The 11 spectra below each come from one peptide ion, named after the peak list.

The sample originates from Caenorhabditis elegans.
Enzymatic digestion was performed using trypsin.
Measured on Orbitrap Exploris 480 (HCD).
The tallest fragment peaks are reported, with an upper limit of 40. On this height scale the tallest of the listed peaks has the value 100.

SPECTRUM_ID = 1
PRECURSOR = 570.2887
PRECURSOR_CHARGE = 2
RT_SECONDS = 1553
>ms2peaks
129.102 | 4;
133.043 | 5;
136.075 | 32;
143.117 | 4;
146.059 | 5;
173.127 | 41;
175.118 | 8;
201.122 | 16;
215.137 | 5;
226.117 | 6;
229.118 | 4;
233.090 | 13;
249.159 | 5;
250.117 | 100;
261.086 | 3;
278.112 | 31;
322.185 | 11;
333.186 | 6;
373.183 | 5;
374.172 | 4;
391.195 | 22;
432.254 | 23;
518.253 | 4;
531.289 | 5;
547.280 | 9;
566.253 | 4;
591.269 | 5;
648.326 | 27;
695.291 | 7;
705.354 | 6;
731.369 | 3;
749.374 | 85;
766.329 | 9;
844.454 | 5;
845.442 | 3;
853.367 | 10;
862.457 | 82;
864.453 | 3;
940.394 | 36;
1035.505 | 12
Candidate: NYLTTDVGTR (confident, 99%)
Assignments:
175.12 y1
333.19 y3
432.25 y4
547.28 y5
648.33 y6
749.37 y7
862.46 y8
278.11 b2
391.20 b3
731.37 y7-H2O
844.45 y8-H2O
261.09 b2-NH3
373.18 b3-H2O
374.17 b3-NH3
250.12 a2
215.14 int. LT
136.08 Imm-Y

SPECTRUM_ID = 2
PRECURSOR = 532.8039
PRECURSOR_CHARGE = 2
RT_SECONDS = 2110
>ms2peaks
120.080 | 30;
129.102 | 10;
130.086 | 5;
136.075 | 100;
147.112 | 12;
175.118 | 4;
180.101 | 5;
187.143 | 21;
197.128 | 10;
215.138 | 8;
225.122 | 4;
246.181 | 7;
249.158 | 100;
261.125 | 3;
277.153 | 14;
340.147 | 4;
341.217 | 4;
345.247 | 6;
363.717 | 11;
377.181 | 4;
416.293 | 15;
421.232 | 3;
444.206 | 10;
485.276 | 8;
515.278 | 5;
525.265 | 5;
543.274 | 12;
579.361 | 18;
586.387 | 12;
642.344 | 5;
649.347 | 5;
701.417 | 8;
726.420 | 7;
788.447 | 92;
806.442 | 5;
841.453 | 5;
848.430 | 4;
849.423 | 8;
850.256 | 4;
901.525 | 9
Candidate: YISDGLAVVK (confident, 99%)
Assignments:
147.11 y1
246.18 y2
345.25 y3
586.39 y6
701.42 y7
788.45 y8
901.53 y9
277.15 b2
129.10 y1-H2O
130.09 y1-NH3
249.16 a2
341.22 int. GLAV
136.08 Imm-Y

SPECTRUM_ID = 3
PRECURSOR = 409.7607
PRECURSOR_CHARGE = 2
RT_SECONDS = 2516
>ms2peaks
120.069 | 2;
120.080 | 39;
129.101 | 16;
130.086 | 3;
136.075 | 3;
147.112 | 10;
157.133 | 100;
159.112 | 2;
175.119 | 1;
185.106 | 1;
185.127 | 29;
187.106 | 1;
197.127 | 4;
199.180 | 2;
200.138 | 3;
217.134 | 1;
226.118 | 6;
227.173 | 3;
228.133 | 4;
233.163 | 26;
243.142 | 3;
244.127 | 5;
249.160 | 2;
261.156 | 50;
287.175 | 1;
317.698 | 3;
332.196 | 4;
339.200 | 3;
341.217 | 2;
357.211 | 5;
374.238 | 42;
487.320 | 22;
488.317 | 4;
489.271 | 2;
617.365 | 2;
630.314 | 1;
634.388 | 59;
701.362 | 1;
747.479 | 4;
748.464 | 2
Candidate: ALFILNK (confident, 99%)
Assignments:
147.11 y1
261.16 y2
374.24 y3
487.32 y4
634.39 y5
317.70 y5++
747.48 y6
185.13 b2
332.20 b3
129.10 y1-H2O
130.09 y1-NH3
243.14 y2-H2O
244.13 y2-NH3
357.21 y3-NH3
617.37 y5-NH3
157.13 a2
199.18 int. IL-CO
200.14 int. LN-CO
227.17 int. IL
228.13 int. LN
341.22 int. ILN
120.08 Imm-F

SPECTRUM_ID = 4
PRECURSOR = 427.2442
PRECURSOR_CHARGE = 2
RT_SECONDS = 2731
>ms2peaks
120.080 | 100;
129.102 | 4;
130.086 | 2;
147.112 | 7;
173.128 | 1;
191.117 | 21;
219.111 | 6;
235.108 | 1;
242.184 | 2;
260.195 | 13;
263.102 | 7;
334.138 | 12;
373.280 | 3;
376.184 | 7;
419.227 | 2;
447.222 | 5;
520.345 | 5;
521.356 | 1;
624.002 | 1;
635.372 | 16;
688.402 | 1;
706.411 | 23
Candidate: FADFILK (confident, 99%)
Assignments:
147.11 y1
260.20 y2
373.28 y3
520.35 y4
635.37 y5
706.41 y6
219.11 b2
334.14 b3
129.10 y1-H2O
130.09 y1-NH3
242.18 y2-H2O
688.40 y6-H2O
191.12 a2
235.11 int. DF-CO
263.10 int. DF
376.18 int. DFI
447.22 int. ADFI
120.08 Imm-F

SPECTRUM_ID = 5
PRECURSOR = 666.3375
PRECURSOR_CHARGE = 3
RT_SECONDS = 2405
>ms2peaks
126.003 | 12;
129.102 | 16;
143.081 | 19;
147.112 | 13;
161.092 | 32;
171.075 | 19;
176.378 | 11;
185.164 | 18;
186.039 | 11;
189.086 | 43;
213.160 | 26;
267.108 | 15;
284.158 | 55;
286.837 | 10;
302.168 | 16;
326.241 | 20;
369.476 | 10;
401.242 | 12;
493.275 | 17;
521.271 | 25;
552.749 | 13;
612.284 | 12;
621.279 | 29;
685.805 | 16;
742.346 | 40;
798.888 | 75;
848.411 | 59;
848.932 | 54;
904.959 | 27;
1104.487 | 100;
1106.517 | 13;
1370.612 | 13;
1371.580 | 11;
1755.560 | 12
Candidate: STLVLLEHPDNAADC[+57.0215]TIK (confident, 99%)
Assignments:
147.11 y1
521.27 y4
1104.49 y10
552.75 y10++
621.28 y11++
1370.61 y12
685.81 y12++
742.35 y13++
798.89 y14++
848.41 y15++
904.96 y16++
189.09 b2
302.17 b3
401.24 b4
129.10 y1-H2O
612.28 y11-H2O++
171.08 b2-H2O
284.16 b3-H2O
161.09 a2
143.08 int. AA
185.16 int. LV-CO
213.16 int. LV
267.11 int. EH
326.24 int. LVL
493.28 int. LLEH

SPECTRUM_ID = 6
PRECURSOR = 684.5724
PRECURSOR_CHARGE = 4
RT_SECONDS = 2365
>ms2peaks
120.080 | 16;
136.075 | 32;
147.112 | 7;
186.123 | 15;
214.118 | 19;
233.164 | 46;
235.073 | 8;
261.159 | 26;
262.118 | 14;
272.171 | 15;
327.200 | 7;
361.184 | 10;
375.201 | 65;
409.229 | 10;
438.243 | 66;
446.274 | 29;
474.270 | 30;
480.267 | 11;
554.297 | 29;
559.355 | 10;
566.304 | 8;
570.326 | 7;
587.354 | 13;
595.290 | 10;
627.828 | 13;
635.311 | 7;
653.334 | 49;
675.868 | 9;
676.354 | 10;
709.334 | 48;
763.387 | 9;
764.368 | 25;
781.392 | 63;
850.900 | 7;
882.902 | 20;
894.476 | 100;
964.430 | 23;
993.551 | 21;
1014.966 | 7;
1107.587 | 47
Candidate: SM[+15.9949]EPHIEQIM[+15.9949]AHITNYVNDAHPR (fairly confident, 90%)
Assignments:
272.17 y2
409.23 y3
480.27 y4
595.29 y5
709.33 y6
235.07 b2
882.90 b15++
964.43 b16++
136.08 Imm-Y

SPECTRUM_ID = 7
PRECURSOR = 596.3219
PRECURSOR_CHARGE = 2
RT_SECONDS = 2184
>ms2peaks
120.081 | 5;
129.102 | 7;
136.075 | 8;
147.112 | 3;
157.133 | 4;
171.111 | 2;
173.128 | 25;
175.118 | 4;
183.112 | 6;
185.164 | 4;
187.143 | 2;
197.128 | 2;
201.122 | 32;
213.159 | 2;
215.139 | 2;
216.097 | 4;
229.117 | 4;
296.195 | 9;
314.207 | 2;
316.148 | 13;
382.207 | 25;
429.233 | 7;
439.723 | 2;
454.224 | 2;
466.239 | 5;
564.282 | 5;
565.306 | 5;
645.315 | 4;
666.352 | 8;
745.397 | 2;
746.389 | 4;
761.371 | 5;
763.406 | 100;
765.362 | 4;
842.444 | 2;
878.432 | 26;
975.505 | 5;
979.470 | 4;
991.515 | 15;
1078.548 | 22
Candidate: ISLDPTVQYR (confident, 99%)
Assignments:
175.12 y1
466.24 y3
565.31 y4
666.35 y5
763.41 y6
382.21 y6++
878.43 y7
439.72 y7++
991.52 y8
1078.55 y9
201.12 b2
314.21 b3
429.23 b4
745.40 y6-H2O
183.11 b2-H2O
296.20 b3-H2O
173.13 a2
229.12 int. LD
316.15 int. SLD
136.08 Imm-Y

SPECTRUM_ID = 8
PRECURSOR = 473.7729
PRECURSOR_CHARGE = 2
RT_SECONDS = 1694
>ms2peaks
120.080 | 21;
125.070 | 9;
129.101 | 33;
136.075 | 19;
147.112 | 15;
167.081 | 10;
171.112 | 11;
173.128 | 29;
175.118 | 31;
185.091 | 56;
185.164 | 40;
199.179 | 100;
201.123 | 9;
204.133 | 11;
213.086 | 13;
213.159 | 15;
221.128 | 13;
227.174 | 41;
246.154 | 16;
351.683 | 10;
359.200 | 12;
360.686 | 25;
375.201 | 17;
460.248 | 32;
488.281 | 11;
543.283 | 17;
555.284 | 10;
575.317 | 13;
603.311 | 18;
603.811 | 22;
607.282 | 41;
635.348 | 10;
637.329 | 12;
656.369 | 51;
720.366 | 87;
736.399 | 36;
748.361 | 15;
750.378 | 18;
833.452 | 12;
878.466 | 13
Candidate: LIIM[+15.9949]TPSR (confident, 99%)
Assignments:
175.12 y1
359.20 y3
460.25 y4
607.28 y5
720.37 y6
360.69 y6++
833.45 y7
227.17 b2
543.28 y5-CH4SO
656.37 y6-CH4SO
351.68 y6-H2O++
199.18 a2
167.08 int. PS-H2O
185.09 int. PS

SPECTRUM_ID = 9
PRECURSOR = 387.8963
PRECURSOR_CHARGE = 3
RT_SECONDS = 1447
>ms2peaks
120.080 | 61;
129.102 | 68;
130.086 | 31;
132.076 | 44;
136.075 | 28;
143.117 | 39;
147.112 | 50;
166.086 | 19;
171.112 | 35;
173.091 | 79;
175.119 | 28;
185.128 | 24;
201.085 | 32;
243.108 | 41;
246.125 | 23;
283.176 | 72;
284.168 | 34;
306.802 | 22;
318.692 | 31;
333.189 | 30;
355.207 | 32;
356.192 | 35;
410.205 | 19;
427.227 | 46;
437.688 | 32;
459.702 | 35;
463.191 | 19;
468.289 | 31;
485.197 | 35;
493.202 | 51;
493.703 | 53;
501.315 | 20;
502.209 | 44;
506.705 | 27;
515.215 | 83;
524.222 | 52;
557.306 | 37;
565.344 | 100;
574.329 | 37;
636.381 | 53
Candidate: NQIAVAPLAHK (confident, 99%)
Assignments:
147.11 y1
284.17 y2
355.21 y3
468.29 y4
565.34 y5
283.18 y5++
636.38 y6
318.69 y6++
243.11 b2
356.19 b3
427.23 b4
129.10 y1-H2O
130.09 y1-NH3
410.21 b4-NH3

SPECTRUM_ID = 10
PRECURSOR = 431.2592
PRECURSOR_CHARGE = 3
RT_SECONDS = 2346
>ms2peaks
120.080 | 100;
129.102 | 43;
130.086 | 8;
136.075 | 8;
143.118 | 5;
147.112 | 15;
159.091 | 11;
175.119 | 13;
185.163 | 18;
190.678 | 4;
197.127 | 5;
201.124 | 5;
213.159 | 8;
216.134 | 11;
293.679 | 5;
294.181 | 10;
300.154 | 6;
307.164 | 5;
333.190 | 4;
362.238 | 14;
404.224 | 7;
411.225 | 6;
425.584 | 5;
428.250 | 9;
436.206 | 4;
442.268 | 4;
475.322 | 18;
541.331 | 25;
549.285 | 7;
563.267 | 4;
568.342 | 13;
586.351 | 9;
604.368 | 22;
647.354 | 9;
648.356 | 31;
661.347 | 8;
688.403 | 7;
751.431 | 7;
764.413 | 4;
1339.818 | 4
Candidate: KLADLFELSKK (confident, 99%)
Assignments:
147.11 y1
362.24 y3
475.32 y4
604.37 y5
751.43 y6
428.25 b4
541.33 b5
688.40 b6
129.10 y1-H2O
130.09 y1-NH3
586.35 y5-H2O
293.68 y5-H2O++
411.23 b4-NH3
425.58 p-NH3+++
201.12 int. LS
216.13 int. SK
300.15 int. LAD
120.08 Imm-F

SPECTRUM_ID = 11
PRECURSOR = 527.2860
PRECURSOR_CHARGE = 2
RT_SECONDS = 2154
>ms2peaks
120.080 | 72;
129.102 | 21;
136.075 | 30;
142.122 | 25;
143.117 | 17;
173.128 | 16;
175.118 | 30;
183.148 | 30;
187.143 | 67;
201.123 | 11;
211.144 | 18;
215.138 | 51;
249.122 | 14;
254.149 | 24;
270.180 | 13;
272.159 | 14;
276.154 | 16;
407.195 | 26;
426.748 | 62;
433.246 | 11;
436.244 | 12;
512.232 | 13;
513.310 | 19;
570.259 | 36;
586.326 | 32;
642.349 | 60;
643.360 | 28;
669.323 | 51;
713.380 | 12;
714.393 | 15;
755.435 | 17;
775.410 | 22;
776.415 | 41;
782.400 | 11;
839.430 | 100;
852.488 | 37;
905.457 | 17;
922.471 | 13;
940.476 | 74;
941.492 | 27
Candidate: ITGIVYMEK (confident, 99%)
Assignments:
276.15 y2
407.20 y3
570.26 y4
669.32 y5
782.40 y6
839.43 y7
940.48 y8
215.14 b2
272.16 b3
129.10 y1-H2O
922.47 y8-H2O
254.15 b3-H2O
187.14 a2
270.18 int. GIV
136.08 Imm-Y